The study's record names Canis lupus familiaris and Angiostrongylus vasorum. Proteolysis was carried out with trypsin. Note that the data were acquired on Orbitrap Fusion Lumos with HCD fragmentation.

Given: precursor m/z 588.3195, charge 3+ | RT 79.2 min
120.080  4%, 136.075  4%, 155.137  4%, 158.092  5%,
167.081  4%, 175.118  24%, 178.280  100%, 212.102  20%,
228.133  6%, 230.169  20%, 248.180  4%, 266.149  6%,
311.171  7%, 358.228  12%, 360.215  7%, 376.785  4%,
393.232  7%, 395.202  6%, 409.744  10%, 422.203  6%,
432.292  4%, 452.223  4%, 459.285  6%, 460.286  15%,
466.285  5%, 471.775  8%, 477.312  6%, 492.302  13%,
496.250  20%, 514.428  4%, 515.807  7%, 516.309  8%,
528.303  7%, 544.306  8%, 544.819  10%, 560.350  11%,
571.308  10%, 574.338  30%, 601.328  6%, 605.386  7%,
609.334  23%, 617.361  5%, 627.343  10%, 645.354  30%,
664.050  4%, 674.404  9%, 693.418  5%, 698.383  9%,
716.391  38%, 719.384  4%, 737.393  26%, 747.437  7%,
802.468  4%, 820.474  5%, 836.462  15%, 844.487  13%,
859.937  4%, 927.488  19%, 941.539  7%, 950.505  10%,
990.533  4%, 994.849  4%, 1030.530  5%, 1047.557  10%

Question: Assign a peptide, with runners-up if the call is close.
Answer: (+229.16)-QWTAPNVQLTGYR
Confidence: high, 99%

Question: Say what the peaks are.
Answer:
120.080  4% none, 136.075  4% Imm-Y, 155.137  4% none, 158.092  5% y1-17,
167.081  4% none, 175.118  24% y1, 178.280  100% none, 212.102  20% internal PN,
228.133  6% internal VQ, 230.169  20% whole tag, 248.180  4% none, 266.149  6% none,
311.171  7% internal PNV, 358.228  12% b1, 360.215  7% none, 376.785  4% none,
393.232  7% none, 395.202  6% y3, 409.744  10% none, 422.203  6% none,
432.292  4% none, 452.223  4% none, 459.285  6% none, 460.286  15% none,
466.285  5% none, 471.775  8% none, 477.312  6% none, 492.302  13% none,
496.250  20% y4, 514.428  4% none, 515.807  7% none, 516.309  8% a2,
528.303  7% none, 544.306  8% b2, 544.819  10% none, 560.350  11% none,
571.308  10% none, 574.338  30% none, 601.328  6% none, 605.386  7% none,
609.334  23% y5, 617.361  5% a3, 627.343  10% b3-18, 645.354  30% b3,
664.050  4% none, 674.404  9% none, 693.418  5% none, 698.383  9% b4-18,
716.391  38% b4, 719.384  4% y6-18, 737.393  26% y6, 747.437  7% none,
802.468  4% none, 820.474  5% none, 836.462  15% y7, 844.487  13% none,
859.937  4% none, 927.488  19% b6, 941.539  7% none, 950.505  10% y8,
990.533  4% none, 994.849  4% none, 1030.530  5% y9-17, 1047.557  10% y9